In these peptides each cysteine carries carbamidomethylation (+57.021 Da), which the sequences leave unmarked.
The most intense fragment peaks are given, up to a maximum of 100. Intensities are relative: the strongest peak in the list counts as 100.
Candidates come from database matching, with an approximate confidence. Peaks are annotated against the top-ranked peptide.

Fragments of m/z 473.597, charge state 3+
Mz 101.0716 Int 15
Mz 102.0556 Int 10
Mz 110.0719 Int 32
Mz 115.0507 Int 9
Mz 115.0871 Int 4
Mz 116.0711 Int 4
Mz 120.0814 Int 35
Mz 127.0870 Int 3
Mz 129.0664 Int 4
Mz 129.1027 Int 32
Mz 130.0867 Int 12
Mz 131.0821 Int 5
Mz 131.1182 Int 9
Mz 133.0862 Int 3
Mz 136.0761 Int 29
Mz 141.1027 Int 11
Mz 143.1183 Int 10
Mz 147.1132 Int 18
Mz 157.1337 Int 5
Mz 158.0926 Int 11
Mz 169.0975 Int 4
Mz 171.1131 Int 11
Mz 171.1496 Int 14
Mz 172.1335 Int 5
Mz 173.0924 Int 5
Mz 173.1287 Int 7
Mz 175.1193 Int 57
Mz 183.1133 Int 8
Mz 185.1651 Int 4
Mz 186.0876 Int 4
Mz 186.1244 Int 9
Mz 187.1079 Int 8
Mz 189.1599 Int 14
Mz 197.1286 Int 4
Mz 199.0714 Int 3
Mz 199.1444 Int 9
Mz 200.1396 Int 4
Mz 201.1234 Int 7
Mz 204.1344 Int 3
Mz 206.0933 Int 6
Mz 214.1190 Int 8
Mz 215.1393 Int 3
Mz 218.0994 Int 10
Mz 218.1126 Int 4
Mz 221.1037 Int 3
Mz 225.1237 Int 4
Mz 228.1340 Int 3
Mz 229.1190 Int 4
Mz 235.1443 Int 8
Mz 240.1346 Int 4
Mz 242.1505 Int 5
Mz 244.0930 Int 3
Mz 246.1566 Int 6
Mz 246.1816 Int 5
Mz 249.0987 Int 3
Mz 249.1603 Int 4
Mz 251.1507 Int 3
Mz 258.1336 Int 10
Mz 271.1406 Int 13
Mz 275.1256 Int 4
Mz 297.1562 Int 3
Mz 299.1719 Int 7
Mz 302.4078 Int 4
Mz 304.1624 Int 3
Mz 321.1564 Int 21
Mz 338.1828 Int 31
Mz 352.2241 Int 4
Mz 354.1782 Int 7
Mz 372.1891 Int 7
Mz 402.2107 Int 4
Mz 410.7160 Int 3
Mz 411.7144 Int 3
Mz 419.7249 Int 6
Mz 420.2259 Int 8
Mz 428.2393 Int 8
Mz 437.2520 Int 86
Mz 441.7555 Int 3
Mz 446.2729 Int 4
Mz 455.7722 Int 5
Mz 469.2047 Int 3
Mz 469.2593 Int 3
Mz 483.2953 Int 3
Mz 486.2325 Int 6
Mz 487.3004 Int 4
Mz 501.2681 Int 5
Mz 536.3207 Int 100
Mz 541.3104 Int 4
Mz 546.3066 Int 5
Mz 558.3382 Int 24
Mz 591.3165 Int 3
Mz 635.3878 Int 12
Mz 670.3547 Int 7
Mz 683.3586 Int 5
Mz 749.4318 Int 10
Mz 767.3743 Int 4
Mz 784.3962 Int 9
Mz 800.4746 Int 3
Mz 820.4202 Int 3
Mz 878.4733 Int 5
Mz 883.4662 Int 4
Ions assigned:
536.3207: y4
437.2520: y3
175.1193: y1
338.1828: y2
136.0761: Imm-Y
321.1564: y2-NH3
101.0716: Imm-Q
171.1496: internal VV-CO
635.3878: y5
171.1131: b2
158.0926: y1-NH3
749.4318: y6
143.1183: a2
102.0556: Imm-E
784.3962: b6
199.1444: internal VV
186.1244: internal NV-CO
420.2259: y3-NH3
214.1190: internal NV
372.1891: internal K[GG]E
354.1782: internal K[GG]E-H2O
670.3547: b5
299.1719: b3
486.2325: internal K[GG]EN
878.4733: y7
541.3104: b4
767.3743: b6-NH3
883.4662: b7
186.0876: internal GQ
244.0930: internal EN
Candidate sequences:
- IGQK[GG]ENVVVYR (99%)
Formula: C62H103N19O19
Monoisotopic mass: 1417.7678 Da
Share of listed intensity explained: 52%
Cleavages seen: 9 of 10
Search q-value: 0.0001
Protein: DNA excision repair protein ERCC-6-like (ERCC6L, Q2NKX8)
Taxon: Homo sapiens
Order taken from the database: I1-G2

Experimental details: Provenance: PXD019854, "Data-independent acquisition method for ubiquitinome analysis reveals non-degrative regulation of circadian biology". The sample was prepared from Homo sapiens. Conditions of this sample: strain: U2OS; material: cells; treatment: MG132 (proteasome inhibitor); dose: 10 µM; time: 4 h; medium: DMEM with 10% fetal bovine serum; extract: diGly (K-ε-GG) antibody enrichment; fraction: pool P1. The enzyme used for digestion was trypsin. Spectra from Q Exactive, fragmentation method HCD.